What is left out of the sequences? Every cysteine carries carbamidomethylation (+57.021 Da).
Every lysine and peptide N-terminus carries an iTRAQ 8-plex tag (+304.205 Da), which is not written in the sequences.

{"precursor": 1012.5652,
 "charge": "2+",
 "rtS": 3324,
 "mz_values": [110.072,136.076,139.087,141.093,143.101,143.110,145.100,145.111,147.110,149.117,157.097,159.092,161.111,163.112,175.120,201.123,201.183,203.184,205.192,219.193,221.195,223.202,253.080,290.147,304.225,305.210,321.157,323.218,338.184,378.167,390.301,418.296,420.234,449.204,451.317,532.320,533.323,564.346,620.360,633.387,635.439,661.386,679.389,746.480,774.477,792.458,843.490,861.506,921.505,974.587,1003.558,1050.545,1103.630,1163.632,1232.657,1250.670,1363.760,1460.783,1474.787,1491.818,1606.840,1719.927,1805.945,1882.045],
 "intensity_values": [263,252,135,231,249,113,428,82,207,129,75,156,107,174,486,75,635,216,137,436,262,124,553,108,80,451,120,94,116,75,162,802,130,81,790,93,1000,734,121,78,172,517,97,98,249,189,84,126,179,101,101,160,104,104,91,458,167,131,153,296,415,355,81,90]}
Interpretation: IDQISIEELDIIYR, probability 99%
PTMs: only the fixed ones; Molecular formula: C84[13C]7H150N21[15N]O29; Calculated mass: 2023.1144 Da; Matched intensity: 51%; Cleavages seen: 12 of 13; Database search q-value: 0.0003; Organism: Penaeus vannamei; Precursor neutral mass: 2023.116 Da; Stretches of unproven order: none
Matched peaks: [(136.076, "immonium Y"), (175.120, "y1+"), (201.123, "internal-IS"), (321.157, "y2-NH3+"), (338.184, "y2+"), (390.301, "a1+"), (418.296, "b1+"), (533.323, "b2+"), (564.346, "y4+"), (633.387, "a3+"), (661.386, "b3+"), (679.389, "y5+"), (746.480, "a4+"), (774.477, "b4+"), (792.458, "y6+"), (843.490, "b5-H2O+"), (861.506, "b5+"), (921.505, "y7+"), (974.587, "b6+"), (1003.558, "precursor-H2O++"), (1050.545, "y8+"), (1103.630, "b7+"), (1163.632, "y9+"), (1232.657, "b8+"), (1250.670, "y10+"), (1363.760, "y11+"), (1460.783, "b10+"), (1474.787, "y12-NH3+"), (1491.818, "y12+"), (1606.840, "y13+")]

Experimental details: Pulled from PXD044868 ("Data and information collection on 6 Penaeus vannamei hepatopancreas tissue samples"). This sample is of Penaeus vannamei origin. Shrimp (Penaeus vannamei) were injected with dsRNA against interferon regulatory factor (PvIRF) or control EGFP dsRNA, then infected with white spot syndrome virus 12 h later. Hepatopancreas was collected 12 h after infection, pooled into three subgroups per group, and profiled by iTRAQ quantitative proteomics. Conditions of this sample: material: hepatopancreas; treatment: white spot syndrome virus infection; time: 12 h post infection. The proteins underwent trypsin digestion. Measured on Q Exactive HF.